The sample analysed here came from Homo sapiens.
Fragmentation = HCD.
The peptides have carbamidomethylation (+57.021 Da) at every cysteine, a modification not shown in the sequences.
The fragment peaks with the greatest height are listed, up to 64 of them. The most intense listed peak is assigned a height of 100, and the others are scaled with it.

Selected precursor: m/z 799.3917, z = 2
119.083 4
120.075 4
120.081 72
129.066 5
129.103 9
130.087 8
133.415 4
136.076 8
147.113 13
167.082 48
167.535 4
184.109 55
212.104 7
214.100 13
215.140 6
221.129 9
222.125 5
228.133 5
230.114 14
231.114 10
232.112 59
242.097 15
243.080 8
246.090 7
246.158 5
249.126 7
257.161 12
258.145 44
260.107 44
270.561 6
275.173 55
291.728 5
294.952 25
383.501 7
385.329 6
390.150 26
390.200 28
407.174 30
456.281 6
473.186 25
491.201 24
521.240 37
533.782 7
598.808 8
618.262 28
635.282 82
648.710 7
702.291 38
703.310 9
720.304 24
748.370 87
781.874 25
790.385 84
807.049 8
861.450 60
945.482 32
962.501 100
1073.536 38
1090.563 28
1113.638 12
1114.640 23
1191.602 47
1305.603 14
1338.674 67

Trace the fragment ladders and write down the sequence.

The precursor at m/z 799.3917 with charge 2+ has a neutral mass of 1596.769 Da.

y series, read from the C-terminus, starting from water plus a proton (19.018):
y1 147.113: +128.095 = K
y2 275.173: +128.060 = Q
y3 390.200: +115.027 = D
y4 521.240: +131.040 = M
y5 635.282: +114.042 = N
y6 748.370: +113.088 = L/I
y7 861.450: +113.080 = L/I
y8 962.501: +101.051 = T
y9 1090.563: +128.062 = Q
y10 1191.602: +101.039 = T
y11 1338.674: +147.072 = F
Remainder from the last y ion to MH+: 259.10 = a gap that fits C(+57.02) + V, or M + Q (order open)

b ions read from the N-terminal end; the starting point is a proton (1.007):
b2 260.107: +259.100 = a gap that fits C(+57.02) + V, or M + Q (order open)
b3 407.174: +147.067 = F

The steps fix [gap 259.100]FTQTLLNMDQK, where a mass stands for residues that they leave open. Leu and Ile weigh the same, so both are written L.

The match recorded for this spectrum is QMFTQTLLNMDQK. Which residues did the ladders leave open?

- QM: calculated 259.099, observed 259.100
Whole peptide: calculated 1596.764 Da, measured 1596.769.

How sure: confident
Fragment assignments: 147.11 y1 | 275.17 y2 | 390.20 y3 | 521.24 y4 | 635.28 y5 | 748.37 y6 | 861.45 y7 | 962.50 y8 | 1090.56 y9 | 1191.60 y10 | 1338.67 y11 | 260.11 b2 | 407.17 b3 | 129.10 y1-18 | 130.09 y1-17 | 257.16 y2-18 | 258.15 y2-17 | 1073.54 y9-17 | 242.10 b2-18 | 243.08 b2-17 | 390.15 b3-17 | 491.20 b4-17 | 618.26 b5-18 | 720.30 b6-17 | 945.48 b8-18 | 1305.60 b11-18 | 232.11 a2 | 790.39 precursor-18^2 | 212.10 int TQ-18 | 215.14 int TL | 221.13 int FT-28 | 228.13 int LN | 230.11 int TQ | 231.11 int FT-18 | 246.09 int NM | 249.13 int FT | 456.28 int QTLL | 120.08 immonium F